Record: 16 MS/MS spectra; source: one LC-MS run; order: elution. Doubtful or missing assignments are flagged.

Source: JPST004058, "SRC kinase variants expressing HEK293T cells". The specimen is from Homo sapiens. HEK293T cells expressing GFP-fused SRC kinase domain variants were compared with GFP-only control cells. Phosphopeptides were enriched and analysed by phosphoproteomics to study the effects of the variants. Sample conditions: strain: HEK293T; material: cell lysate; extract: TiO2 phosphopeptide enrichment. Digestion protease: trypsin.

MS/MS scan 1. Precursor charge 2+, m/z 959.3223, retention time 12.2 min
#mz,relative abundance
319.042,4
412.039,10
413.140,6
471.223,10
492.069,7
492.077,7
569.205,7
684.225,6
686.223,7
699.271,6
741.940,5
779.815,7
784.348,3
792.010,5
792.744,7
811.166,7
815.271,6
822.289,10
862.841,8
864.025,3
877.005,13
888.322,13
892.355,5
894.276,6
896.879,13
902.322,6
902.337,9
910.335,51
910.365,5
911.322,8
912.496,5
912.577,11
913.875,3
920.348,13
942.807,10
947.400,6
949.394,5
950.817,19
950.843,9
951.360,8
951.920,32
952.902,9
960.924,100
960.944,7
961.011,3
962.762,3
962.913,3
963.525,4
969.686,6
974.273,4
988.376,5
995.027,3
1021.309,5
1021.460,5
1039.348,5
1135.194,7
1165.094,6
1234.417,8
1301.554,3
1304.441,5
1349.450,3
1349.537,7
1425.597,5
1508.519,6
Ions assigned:
y5 686.22
y7 +DT 902.32
y10 +MNS 1234.42
y11 +D 1349.45
b5 569.21
b6 +D 684.23
b7 +M 815.27
b5-98 471.22
precursor-98(2+) 910.34
precursor-17(2+) 950.82
Leading candidate: KSDAS[Phospho]DMNSDTS[Phospho]PSC[Carbamidomethyl]R
Chance of being right: 20%
Alternative assignments: KS[Phospho]DASDMNSDTS[Phospho]PSC[Carbamidomethyl]R (prob. 20%); KSDAS[Phospho]DMNSDTSPS[Phospho]C[Carbamidomethyl]R (prob. 15%); KS[Phospho]DASDMNSDTSPS[Phospho]C[Carbamidomethyl]R (prob. 15%)

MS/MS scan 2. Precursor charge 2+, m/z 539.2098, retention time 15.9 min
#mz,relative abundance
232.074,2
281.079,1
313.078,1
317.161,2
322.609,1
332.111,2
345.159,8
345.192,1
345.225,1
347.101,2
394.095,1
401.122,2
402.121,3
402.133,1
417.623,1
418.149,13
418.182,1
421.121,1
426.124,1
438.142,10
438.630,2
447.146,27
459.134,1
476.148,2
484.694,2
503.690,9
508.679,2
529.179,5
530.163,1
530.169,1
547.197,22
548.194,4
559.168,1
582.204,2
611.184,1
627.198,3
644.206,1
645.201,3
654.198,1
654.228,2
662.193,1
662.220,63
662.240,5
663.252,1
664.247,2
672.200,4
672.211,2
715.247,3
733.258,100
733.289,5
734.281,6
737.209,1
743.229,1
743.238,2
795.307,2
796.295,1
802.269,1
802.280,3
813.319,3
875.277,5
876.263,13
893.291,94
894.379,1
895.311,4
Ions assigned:
y2 +Y[Phospho]R 418.15
y3 +E 547.20
y4 +D 662.22
y5 +A 733.26
y6 +C[Carbamidomethyl] 893.29
y6(2+) 447.15
y7(2+) +L 503.69
b3 +ALC[Carbamidomethyl] 345.16
y2-17 401.12
y3-18 529.18
y3-17 530.16
y4-18 644.21
y4-17 645.20
y4-18(2+) 322.61
y5-18 715.25
y6-18 875.28
y6-17 876.26
y6-18(2+) 438.14
y6-17(2+) 438.63
a3 317.16
internal C[Carbamidomethyl]A 232.07
internal C[Carbamidomethyl]AD 347.10
internal C[Carbamidomethyl]ADE 476.15
Leading candidate: ALC[Carbamidomethyl]ADEY[Phospho]R
Chance of being right: 99%
Alternative assignments: none
Monoisotopic mass: 1076.3998 Da
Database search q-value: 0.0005

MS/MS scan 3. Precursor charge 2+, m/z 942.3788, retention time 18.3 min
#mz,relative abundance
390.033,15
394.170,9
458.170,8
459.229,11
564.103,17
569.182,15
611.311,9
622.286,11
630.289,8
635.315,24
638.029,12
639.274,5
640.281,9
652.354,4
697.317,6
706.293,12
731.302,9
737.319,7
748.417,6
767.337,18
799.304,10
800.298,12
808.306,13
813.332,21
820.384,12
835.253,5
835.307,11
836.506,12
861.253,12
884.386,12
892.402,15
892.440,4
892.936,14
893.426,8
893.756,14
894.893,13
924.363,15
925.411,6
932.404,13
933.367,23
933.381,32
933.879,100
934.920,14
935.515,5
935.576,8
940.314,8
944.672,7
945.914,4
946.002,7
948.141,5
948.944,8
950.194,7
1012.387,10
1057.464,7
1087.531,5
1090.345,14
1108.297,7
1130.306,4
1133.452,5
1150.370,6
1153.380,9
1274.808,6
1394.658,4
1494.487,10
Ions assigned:
y3 +C[Carbamidomethyl]SK 394.17
y5 +QL 635.32
y14(2+) 813.33
b7 835.25
b10 +GEE 1150.37
precursor-18(2+) 933.37
precursor-17(2+) 933.88
Leading candidate: EEQSGHS[Phospho]GEEVQLC[Carbamidomethyl]SK
Chance of being right: 55%
Alternative assignments: EEQS[Phospho]GHSGEEVQLC[Carbamidomethyl]SK (prob. 35%)

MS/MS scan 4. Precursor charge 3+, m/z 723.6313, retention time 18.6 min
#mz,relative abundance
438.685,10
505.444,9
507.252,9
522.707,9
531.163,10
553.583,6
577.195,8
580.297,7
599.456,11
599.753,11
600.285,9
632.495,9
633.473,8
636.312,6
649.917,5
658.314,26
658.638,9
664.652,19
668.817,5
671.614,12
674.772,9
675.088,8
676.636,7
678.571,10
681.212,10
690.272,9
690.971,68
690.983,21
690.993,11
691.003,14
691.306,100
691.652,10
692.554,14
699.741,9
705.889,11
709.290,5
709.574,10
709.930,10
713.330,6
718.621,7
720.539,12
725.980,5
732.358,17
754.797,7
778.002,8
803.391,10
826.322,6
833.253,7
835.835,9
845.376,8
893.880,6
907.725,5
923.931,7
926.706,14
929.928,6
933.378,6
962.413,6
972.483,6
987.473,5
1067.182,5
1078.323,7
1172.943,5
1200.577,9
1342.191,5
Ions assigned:
y6 732.36
y7 +A 803.39
y13(2+) 600.29
y14(2+) +H 668.82
b7 833.25
b16(2+) 754.80
y17-17(2+) 835.84
precursor-98(3+) 690.97
Leading candidate: TGS[Phospho]RPSS[Phospho]HGGGGPAAAEEEVR
Chance of being right: 20%
Alternative assignments: TGS[Phospho]RPS[Phospho]SHGGGGPAAAEEEVR (prob. 15%); T[Phospho]GS[Phospho]RPSSHGGGGPAAAEEEVR (prob. 15%); TGSRPS[Phospho]S[Phospho]HGGGGPAAAEEEVR (prob. 15%)

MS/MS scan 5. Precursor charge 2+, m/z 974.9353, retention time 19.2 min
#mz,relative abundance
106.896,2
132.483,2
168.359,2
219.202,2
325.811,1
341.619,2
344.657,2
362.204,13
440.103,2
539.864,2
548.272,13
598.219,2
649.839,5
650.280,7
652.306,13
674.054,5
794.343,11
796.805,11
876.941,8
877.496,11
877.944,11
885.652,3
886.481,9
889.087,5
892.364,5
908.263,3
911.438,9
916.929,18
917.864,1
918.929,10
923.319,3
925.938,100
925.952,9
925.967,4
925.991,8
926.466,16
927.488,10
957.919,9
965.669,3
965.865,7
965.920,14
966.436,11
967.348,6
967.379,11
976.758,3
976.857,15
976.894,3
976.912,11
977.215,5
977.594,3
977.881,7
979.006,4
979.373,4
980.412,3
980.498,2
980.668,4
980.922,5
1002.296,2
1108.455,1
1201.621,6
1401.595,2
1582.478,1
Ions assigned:
y3 +NTK 362.20
y5 +GE 548.27
y11 1201.62
b11 1401.60
b13(2+) +GE 794.34
b5-98 650.28
b11-98(2+) 652.31
precursor-98(2+) 925.94
precursor-18(2+) 965.92
precursor-17(2+) 966.44
Leading candidate: TRS[Phospho]RS[Phospho]PESQVIGENTK
Chance of being right: 30%
Alternative assignments: T[Phospho]RSRS[Phospho]PESQVIGENTK (prob. 25%)

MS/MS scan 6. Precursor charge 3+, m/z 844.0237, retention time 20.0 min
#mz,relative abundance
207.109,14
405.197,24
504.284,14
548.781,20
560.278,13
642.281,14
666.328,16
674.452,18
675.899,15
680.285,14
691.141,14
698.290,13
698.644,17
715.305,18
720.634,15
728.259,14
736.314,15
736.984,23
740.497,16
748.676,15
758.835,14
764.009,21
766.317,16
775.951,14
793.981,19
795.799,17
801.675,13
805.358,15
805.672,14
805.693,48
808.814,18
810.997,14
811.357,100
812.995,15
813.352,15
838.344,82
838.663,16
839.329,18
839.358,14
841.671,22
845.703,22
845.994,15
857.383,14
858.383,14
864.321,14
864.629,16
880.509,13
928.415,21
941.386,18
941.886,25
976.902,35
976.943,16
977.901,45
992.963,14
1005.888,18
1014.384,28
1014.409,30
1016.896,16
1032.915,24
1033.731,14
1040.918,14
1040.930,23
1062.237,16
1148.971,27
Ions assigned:
y3 +EEK 405.20
y8 1014.41
y16(2+) 941.39
y17(2+) +A 976.90
y18(2+) +Q 1040.93
b13(2+) 715.31
b14(2+) +S 758.84
b13-98(2+) 666.33
precursor-98(3+) 811.36
precursor-17(3+) 838.34
y16(2+) 13C 941.89
Leading candidate: FSSQQAATKQS[Phospho]NASS[Phospho]DVEVEEK
Chance of being right: 45%
Alternative assignments: FSSQQAATKQSNAS[Phospho]S[Phospho]DVEVEEK (prob. 20%); FSSQQAATKQS[Phospho]NAS[Phospho]SDVEVEEK (prob. 10%); FSSQQAAT[Phospho]KQSNASS[Phospho]DVEVEEK (prob. 5%)

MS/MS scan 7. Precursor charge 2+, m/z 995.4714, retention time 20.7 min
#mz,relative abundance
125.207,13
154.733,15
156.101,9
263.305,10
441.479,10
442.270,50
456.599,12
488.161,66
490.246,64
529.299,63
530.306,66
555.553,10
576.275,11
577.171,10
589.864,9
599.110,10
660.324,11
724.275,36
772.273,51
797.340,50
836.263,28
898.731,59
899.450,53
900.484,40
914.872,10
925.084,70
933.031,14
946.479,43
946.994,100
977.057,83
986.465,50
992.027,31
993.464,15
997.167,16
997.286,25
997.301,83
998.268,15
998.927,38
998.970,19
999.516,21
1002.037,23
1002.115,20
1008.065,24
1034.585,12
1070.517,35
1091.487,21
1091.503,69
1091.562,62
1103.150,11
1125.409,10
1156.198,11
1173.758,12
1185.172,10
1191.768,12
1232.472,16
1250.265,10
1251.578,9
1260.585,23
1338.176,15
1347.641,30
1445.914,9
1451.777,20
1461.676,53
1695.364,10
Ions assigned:
y4 442.27
y5 +S 529.30
y9 899.45
b10 1091.49
precursor-98(2+) 946.48
precursor-18(2+) 986.47
Leading candidate: RSSQPS[Phospho]PTAVPASDSPPTK
Chance of being right: 45%
Alternative assignments: RSSQPSPT[Phospho]AVPASDSPPTK (prob. 10%)

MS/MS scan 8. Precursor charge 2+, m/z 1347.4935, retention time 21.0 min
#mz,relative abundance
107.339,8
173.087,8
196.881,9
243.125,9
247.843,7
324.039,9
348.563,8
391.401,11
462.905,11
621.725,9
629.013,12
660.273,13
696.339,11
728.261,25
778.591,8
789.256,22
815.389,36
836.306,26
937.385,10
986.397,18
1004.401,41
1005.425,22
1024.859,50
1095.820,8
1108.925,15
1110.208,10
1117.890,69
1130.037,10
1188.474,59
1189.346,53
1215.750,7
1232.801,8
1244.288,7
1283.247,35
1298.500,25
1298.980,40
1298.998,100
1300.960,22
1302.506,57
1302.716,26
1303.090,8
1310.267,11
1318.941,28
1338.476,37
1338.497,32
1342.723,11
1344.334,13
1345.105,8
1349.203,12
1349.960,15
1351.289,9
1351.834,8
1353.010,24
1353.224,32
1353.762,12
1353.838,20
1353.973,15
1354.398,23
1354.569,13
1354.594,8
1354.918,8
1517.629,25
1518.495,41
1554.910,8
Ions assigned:
y6 836.31
y8 +PA 1004.40
y19(2+) 1117.89
y8-18 986.40
precursor-98(2+) 1298.50
precursor-18(2+) 1338.48
Leading candidate: VSTGDTSPC[Carbamidomethyl]GTEEDSS[Phospho]PAS[Phospho]PMHER
Chance of being right: 40%
Alternative assignments: VSTGDTSPC[Carbamidomethyl]GTEEDS[Phospho]SPAS[Phospho]PMHER (prob. 15%)

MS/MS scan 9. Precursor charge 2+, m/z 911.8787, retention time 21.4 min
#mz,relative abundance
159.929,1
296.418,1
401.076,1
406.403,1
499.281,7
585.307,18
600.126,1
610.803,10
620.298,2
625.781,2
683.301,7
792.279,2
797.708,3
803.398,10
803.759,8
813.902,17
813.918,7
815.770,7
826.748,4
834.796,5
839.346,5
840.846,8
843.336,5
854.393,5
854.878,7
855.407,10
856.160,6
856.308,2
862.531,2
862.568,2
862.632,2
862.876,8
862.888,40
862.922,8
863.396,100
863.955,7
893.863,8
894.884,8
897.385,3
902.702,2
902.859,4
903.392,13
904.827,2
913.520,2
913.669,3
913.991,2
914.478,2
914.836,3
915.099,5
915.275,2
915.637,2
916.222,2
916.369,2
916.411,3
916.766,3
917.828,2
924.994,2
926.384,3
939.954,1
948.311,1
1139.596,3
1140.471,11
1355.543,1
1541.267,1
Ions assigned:
y5 585.31
y7 +SS[Phospho] 839.35
y8 +S 926.38
b7 897.39
b10-98 1140.47
precursor-98(2+) 862.89
precursor-18(2+) 902.86
Leading candidate: FLES[Phospho]PSRSSS[Phospho]PANQR
Chance of being right: 40%
Alternative assignments: FLESPS[Phospho]RSSS[Phospho]PANQR (prob. 10%)

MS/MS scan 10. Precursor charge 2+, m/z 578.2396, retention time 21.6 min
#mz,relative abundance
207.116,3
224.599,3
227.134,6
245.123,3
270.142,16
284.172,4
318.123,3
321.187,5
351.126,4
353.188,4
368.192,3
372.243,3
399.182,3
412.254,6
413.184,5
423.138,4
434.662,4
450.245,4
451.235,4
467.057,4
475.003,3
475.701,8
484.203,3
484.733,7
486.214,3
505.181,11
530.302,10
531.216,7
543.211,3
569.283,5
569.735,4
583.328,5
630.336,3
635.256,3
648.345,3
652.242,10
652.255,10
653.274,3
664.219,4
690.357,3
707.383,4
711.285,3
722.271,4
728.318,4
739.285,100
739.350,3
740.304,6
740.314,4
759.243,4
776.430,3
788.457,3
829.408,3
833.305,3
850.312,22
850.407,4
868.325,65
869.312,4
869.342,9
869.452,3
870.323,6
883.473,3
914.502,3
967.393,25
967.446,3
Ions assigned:
y3 +Y[Phospho]SR 505.18
y4 +F 652.26
y5 +S 739.29
y6 +E 868.33
y6(2+) 434.66
y7 +V 967.39
y7(2+) 484.20
y2-17 245.12
y6-18 850.31
b3-18 270.14
b4-18 399.18
b5-18 486.21
precursor-17(2+) 569.74
Leading candidate: STVESFY[Phospho]SR
Chance of being right: 99%
Alternative assignments: none
Monoisotopic mass: 1154.4645 Da
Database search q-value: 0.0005

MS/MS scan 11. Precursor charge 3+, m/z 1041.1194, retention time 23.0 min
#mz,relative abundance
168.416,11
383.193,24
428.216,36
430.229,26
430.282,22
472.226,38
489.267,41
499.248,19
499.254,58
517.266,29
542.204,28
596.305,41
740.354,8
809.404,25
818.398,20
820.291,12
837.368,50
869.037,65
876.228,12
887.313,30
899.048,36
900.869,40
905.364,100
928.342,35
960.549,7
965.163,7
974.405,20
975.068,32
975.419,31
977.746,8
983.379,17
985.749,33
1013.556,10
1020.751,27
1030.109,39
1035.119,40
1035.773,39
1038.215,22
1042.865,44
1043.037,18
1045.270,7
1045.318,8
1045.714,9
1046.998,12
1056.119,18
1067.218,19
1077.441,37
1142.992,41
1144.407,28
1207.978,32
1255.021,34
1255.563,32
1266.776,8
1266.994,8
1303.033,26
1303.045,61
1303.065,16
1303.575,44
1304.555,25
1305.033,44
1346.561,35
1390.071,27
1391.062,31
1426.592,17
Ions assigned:
y4 542.20
y8 983.38
y18(2+) 1077.44
y22(2+) 1303.05
y23(2+) +S 1346.56
y24(2+) +S 1390.07
y26(3+) +AA 974.41
b5 430.23
b6 +S 517.27
b6-18 499.25
b7-18 596.31
a6 489.27
precursor-18(3+) 1035.12
Leading candidate: SLAASSPPPC[Carbamidomethyl]SQPSQC[Carbamidomethyl]PEEKPQESS[Phospho]PMK
Chance of being right: 55%
Alternative assignments: none

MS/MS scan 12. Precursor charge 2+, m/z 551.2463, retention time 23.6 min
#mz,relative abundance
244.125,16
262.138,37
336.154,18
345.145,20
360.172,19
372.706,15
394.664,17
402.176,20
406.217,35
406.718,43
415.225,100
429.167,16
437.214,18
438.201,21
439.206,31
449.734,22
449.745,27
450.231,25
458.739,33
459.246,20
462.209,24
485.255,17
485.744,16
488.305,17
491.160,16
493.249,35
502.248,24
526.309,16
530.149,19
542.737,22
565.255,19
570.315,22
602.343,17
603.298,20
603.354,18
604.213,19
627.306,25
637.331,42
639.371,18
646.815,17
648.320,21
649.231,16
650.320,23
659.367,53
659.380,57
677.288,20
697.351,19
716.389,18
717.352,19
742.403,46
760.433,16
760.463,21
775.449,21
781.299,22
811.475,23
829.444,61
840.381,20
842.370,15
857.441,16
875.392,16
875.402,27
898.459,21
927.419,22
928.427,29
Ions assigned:
y2 +DK 262.14
y4 +LL 488.31
y5 +N 602.34
y6 +G 659.37
y7 +T[Phospho] 840.38
y8 +S 927.42
y2-18 244.13
y7-98 742.40
y8-98(2+) 415.23
y9-98(2+) 458.74
precursor-98(2+) 502.25
Leading candidate: SSST[Phospho]GNLLDK
Chance of being right: 90%
Alternative assignments: SSS[Phospho]TGNLLDK (prob. 5%)
Monoisotopic mass: 1100.4751 Da
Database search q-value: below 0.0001

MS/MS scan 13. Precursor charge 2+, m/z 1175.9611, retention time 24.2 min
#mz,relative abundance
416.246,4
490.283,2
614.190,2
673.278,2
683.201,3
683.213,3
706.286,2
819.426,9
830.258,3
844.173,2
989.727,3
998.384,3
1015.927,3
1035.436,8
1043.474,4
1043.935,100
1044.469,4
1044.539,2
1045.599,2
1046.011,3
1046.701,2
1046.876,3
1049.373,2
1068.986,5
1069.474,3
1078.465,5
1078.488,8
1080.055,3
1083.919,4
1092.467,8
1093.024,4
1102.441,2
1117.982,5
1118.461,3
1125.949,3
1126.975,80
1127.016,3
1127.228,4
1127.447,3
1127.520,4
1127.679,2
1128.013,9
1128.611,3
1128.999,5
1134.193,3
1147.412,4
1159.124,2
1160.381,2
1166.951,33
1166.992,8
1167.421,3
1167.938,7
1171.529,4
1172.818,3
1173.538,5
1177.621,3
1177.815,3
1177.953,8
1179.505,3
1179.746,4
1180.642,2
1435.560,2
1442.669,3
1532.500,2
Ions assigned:
y4 490.28
y7 +SQN 819.43
y17(2+) 1043.94
y18(2+) +P 1092.47
b5 614.19
b7 +SE 830.26
b12 1532.50
y17-17(2+) 1035.44
y18-98(2+) 1043.47
b6-18 683.21
precursor-98(2+) 1126.98
precursor-18(2+) 1166.95
Leading candidate: S[Phospho]PGYESESS[Phospho]RYESQNTELK
Chance of being right: 25%
Alternative assignments: S[Phospho]PGYESES[Phospho]SRYESQNTELK (prob. 15%); S[Phospho]PGYESESSRY[Phospho]ESQNTELK (prob. 15%); S[Phospho]PGYES[Phospho]ESSRYESQNTELK (prob. 10%)

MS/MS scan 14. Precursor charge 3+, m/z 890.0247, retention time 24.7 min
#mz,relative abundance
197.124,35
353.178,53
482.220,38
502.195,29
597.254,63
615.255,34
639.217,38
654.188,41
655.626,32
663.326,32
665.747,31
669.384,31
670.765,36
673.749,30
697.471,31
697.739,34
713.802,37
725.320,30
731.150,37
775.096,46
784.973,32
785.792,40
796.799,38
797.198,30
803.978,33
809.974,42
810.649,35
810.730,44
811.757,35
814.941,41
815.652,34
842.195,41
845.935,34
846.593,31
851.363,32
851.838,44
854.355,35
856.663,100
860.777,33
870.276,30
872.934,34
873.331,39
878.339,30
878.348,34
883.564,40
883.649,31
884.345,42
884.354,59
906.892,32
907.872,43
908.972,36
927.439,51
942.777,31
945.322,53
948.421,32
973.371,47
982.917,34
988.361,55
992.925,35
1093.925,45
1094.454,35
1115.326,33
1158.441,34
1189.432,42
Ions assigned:
y8 988.36
y15(2+) 907.87
y18(2+) +DQE 1093.93
y19(2+) +E 1158.44
b3 +[Gln->pyro-Glu]-QLQ 353.18
b4 +E 482.22
b5 +D 597.25
b6 +Q 725.32
b7 +E 854.36
y7-17 870.28
precursor-17(3+) 884.35
Leading candidate: [Gln->pyro-Glu]-QLQEDQENNLQDNQTSNSS[Phospho]PC[Carbamidomethyl]R
Chance of being right: 55%
Alternative assignments: [Gln->pyro-Glu]-QLQEDQENNLQDNQTS[Phospho]NSSPC[Carbamidomethyl]R (prob. 15%); [Gln->pyro-Glu]-QLQEDQENNLQDNQTSNS[Phospho]SPC[Carbamidomethyl]R (prob. 15%)

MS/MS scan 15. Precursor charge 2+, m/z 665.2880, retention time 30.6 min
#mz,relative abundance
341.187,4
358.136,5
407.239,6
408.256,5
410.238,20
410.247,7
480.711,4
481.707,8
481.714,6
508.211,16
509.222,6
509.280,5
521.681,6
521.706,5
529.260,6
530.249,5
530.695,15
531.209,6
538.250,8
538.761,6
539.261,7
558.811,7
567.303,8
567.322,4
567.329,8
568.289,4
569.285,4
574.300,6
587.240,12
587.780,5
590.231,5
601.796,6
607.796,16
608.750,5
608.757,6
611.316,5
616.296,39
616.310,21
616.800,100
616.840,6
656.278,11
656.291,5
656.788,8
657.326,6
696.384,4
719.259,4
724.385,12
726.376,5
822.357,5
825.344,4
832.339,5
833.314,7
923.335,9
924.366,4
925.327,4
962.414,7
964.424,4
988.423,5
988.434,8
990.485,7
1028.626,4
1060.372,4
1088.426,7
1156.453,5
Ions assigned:
y4 508.21
y7 +TFS[Phospho] 923.34
y8 +H 1060.37
y8(2+) 530.70
y9(2+) +L 587.24
b4 407.24
b7 +TFS[Phospho] 822.36
y4-98 410.24
y7-98 825.34
y8-98 962.41
y8-98(2+) 481.71
y9-17 1156.45
y9-98(2+) 538.25
y10-98(2+) 587.78
b7-98 724.39
b9-98 988.43
precursor-98(2+) 616.30
precursor-18(2+) 656.28
Leading candidate: GVLHTFS[Phospho]PS[Phospho]PK
Chance of being right: 55%
Alternative assignments: GVLHT[Phospho]FSPS[Phospho]PK (prob. 40%)

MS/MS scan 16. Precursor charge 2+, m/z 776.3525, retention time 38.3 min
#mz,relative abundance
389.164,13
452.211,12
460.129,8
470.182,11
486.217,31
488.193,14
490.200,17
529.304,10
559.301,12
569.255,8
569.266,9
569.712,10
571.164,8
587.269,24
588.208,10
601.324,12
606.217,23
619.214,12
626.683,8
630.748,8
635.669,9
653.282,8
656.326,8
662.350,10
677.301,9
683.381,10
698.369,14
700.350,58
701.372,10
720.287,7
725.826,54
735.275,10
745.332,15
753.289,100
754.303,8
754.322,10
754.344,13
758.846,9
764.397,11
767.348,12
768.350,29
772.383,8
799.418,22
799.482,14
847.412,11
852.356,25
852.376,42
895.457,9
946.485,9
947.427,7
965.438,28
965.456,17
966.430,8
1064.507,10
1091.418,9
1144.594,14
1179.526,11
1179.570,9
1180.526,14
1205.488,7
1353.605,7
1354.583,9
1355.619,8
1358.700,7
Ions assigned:
y4 606.22
y5 +F 753.29
y6 +V 852.36
y7 +L 965.44
y8 +V 1064.51
y9 +D 1179.53
y11 +SS 1353.61
y11(2+) 677.30
y12(2+) +P 725.83
b5 488.19
b6 +V 587.27
b7 +L 700.35
b8 +V 799.42
b9 +F 946.49
y4-18 588.21
y5-18 735.28
y7-18 947.43
b5-18 470.18
b6-18 569.26
precursor-18(2+) 767.35
internal SSDV 389.16
internal PSSDV 486.22
y9 13C 1180.53
Leading candidate: TPSSDVLVFDY[Phospho]TK
Chance of being right: 99%
Alternative assignments: none
Monoisotopic mass: 1550.6906 Da
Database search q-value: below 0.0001